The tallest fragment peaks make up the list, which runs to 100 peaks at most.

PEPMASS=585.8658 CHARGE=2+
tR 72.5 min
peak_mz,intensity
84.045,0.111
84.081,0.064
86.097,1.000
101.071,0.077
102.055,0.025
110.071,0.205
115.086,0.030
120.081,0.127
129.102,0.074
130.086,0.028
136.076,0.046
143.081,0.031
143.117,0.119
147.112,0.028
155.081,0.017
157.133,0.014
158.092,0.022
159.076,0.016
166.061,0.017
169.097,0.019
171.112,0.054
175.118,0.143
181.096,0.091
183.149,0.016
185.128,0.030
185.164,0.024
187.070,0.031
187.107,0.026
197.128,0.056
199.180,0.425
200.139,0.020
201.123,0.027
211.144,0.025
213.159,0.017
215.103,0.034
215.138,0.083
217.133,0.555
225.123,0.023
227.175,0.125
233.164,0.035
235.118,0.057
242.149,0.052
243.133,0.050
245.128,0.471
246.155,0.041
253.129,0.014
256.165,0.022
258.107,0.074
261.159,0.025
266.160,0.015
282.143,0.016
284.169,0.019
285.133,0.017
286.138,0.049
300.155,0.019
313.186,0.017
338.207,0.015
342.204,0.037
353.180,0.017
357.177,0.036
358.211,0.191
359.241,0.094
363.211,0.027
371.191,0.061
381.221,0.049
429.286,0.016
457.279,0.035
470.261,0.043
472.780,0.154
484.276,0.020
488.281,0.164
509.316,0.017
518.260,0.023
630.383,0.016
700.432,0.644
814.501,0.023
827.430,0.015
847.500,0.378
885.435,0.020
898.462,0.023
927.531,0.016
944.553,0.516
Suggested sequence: ILPFLVEIAR
Confidence in the match: 0.99
Monoisotopic mass: 1169.7172 Da
Precursor mass error: -0.2 ppm
Matched intensity: 75%
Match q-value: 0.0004
Protein match: Mitochondrial import inner membrane translocase subunit TIM50 (PTTT1_LOCUS1416, A0A8J9X0N9)
Position in protein: 145-154
Protein's organism: Phaeodactylum tricornutum
Ions assigned: 175.12 y1 +R, 246.16 y2 +A, 359.24 y3 +I, 488.28 y4 +E, 700.43 y6 +LV, 847.50 y7 +F, 944.55 y8 +P, 472.78 y8²⁺, 227.18 b2 +IL, 158.09 y1-NH3, 342.20 y6-NH3²⁺, 927.53 y8-NH3, 199.18 a2, 157.13 int IA-CO, 183.15 int LP-CO, 185.13 int IA, 185.16 int LV-CO, 211.14 int LP, 213.16 int LV, 215.14 int EI-CO, 217.13 int PF-CO, 225.12 int EI-H2O, 233.16 int FL-CO, 243.13 int EI, 245.13 int PF, 261.16 int FL, 358.21 int LPF, 457.28 int PFLV, 84.05 immonium E-H2O, 86.10 immonium L/I, 102.06 immonium E, 120.08 immonium F

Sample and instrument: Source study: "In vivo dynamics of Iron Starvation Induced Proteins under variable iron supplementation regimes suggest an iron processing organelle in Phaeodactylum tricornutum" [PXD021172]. The sample derives from Phaeodactylum tricornutum. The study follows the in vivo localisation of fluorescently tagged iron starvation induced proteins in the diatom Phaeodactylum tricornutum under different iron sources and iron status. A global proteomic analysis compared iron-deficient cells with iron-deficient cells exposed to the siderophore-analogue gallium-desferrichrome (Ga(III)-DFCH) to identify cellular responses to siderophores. Conditions of this sample: material: cells. The sample was digested using trypsin. MS used: Q Exactive Plus.